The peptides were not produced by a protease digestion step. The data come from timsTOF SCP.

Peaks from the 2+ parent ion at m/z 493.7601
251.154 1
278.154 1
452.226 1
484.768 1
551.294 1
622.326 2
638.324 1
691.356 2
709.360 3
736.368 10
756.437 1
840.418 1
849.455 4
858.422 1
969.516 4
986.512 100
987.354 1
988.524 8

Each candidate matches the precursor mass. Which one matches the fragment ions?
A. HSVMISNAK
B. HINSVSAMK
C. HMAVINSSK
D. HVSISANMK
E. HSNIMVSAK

Option B: HINSVSAMK. Number of matched b and y ions: 2 for A, 10 for B, 2 for C, 4 for D and 3 for E.

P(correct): 99%
Peak annotations: 251.154: b2 | 278.154: y2 | 452.226: b4 | 551.294: b5 | 622.326: y6 | 638.324: b6 | 691.356: b7-H2O | 709.360: b7 | 736.368: y7 | 840.418: b8 | 849.455: y8 | 986.512: parent